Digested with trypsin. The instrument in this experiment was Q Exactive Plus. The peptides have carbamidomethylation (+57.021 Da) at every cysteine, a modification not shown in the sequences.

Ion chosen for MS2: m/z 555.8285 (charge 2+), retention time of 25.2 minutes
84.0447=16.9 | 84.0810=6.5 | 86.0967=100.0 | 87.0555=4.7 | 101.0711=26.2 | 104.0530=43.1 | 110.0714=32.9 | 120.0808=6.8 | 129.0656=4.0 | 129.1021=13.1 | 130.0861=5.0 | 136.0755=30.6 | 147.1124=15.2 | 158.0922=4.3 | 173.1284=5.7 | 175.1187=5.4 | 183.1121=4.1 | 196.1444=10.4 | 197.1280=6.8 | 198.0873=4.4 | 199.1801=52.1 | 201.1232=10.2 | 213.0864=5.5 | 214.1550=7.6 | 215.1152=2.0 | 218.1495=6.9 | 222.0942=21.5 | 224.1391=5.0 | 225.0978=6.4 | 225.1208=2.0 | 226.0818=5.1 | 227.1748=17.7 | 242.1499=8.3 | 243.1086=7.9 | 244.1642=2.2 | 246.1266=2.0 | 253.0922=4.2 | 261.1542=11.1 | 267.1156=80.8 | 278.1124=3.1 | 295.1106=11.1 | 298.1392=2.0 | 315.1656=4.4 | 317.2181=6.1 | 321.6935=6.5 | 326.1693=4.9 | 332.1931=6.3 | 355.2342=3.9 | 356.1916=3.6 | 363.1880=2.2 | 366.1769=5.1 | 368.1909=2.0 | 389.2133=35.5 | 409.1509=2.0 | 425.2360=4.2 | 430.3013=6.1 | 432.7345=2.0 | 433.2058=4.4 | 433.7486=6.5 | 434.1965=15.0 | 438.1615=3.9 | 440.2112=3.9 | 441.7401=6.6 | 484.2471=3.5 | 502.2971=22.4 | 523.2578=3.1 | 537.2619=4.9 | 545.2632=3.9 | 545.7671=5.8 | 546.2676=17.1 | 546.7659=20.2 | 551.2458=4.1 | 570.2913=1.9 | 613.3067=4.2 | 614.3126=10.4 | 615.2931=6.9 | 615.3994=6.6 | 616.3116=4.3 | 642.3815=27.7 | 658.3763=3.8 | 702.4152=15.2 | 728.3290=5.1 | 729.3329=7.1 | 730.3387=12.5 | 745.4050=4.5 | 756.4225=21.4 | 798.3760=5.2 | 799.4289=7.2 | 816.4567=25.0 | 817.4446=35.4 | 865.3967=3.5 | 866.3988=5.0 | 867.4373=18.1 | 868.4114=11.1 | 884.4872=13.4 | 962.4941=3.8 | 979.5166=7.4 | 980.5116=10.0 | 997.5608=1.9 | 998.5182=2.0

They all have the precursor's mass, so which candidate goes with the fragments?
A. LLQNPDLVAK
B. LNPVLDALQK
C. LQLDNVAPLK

The answer is A, LLQNPDLVAK. Per candidate, the matched b and y ions number 11 for A, 2 for B and 5 for C.

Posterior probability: 0.99
What each peak is:
ion	m/z
Imm-L/I	86.0967
a2	199.1801
y6	642.3815
Imm-Q	101.0711
y7	756.4225
b2	227.1748
Imm-Q-NH3	84.0447
y1	147.1124
y8	884.4872
y1-H2O	129.1021
y2-NH3	201.1232
y2	218.1495
y6++	321.6935
Imm-K-NH3	84.0810
y4	430.3013
y3	317.2181
y1-NH3	130.0861
internal PDL	326.1693
Imm-N	87.0555
internal PDLV	425.2360
internal NPDL	440.2112
b3	355.2342
internal LQN	356.1916
y9	997.5608